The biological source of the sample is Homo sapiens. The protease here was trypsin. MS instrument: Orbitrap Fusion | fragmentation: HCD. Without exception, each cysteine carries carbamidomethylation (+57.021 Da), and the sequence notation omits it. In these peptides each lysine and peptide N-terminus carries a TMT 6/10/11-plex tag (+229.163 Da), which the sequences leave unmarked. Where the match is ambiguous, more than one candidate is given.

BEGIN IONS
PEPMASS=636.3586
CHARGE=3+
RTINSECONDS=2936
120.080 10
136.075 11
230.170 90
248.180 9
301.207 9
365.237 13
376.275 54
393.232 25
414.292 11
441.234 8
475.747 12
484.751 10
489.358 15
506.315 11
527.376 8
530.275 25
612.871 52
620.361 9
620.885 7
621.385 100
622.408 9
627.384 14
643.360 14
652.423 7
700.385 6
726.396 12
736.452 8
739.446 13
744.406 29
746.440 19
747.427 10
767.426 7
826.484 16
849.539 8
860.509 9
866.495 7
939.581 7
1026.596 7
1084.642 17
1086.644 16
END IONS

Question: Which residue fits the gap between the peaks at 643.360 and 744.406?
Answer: With a residue mass of 101.048, threonine (T) matches the gap of 101.046.

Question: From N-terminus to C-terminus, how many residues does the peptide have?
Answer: Length: 13 residues.

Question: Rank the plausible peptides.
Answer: {"ANDLTHSLSSYLK": "confident, 99%"}

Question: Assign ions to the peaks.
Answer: 230.170 is intact tag, 376.275 is y1, 744.406 is b5, 530.275 is b3, 826.484 is y5, 489.358 is y2, 643.360 is b4, 739.446 is y4, 475.747 is b7-H2O++, 726.396 is b5-H2O, 136.075 is imm(Y), 484.751 is b7++, 301.207 is b1, 441.234 is b6++, 1026.596 is y7, 652.423 is y3

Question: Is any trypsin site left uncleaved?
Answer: No missed sites.

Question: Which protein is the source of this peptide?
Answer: Protein CMSS1 (CMSS1, Q9BQ75), residues 125 to 137.

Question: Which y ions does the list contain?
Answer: y1, y2, y3, y4, y5 and y7.

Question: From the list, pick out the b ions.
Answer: b1, b3, b4, b5, b6 and b7.